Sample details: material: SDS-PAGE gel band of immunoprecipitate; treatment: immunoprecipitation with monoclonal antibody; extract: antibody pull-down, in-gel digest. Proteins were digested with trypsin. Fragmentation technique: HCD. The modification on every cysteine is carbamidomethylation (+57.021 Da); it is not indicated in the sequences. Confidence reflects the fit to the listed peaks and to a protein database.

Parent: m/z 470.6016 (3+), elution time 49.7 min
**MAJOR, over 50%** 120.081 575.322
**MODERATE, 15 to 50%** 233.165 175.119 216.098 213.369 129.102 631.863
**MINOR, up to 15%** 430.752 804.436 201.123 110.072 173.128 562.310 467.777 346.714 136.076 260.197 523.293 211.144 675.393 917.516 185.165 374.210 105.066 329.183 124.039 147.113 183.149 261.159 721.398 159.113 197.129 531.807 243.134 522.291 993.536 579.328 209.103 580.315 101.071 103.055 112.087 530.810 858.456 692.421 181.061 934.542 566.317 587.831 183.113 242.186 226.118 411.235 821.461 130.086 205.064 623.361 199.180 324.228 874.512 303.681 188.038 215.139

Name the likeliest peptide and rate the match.
  FLSQLEITFRR [99%]

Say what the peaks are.
- y1, 175.119
- y5, 692.421
- y5^2+, 346.714
- y6, 821.461
- y6^2+, 411.235
- y7, 934.542
- y7^2+, 467.777
- y8^2+, 531.807
- y9^2+, 575.322
- y10^2+, 631.863
- b2, 261.159
- y4-NH3, 562.310
- y5-NH3, 675.393
- y6-NH3, 804.436
- y7-NH3, 917.516
- y8-NH3^2+, 523.293
- y9-H2O^2+, 566.317
- a2, 233.165
- int(LS-CO), 173.128
- int(LS-H2O), 183.113
- int(IT-H2O), 197.129
- int(LS), 201.123
- int(IT), 215.139
- int(SQ), 216.098
- int(LE), 243.134
- int(LSQ), 329.183
- Q immonium, 101.071
- R-NH3 immonium, 112.087
- F immonium, 120.081